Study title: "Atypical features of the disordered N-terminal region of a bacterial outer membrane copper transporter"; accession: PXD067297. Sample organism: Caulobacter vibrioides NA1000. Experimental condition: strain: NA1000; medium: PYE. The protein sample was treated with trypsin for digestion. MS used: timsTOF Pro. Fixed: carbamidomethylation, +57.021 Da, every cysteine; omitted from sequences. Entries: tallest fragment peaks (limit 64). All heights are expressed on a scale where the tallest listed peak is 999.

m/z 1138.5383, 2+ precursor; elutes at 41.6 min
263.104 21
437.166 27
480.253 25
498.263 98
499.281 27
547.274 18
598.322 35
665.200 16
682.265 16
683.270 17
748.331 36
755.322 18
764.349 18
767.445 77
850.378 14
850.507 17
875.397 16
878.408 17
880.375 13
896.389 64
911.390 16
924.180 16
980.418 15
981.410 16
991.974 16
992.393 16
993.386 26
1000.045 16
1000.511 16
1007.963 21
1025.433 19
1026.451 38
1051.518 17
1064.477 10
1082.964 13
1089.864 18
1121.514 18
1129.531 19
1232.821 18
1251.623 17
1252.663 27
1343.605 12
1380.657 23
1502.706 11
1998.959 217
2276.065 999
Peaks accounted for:
  498.263 y(4)
  767.445 y(7)
  1251.623 y(12)
  1380.657 y(13)
  1998.959 y(18)
  682.265 b(5)
  896.389 b(7)
  1025.433 b(8)
  480.253 y(4)-H2O
  1129.531 prec-H2O 2+
  748.331 internal PFCTIE
Sequences that fit: {"NYPFCTIEPNTGDVAVPEPR": "high, 90%"}
Modified residues: only the fixed ones
Chemical formula: C100H150N26O33S
Calculated mass: 2275.0579 Da
Precursor mass error: +1.8 ppm
Explained intensity: 27%
Protein's organism: Caulobacter vibrioides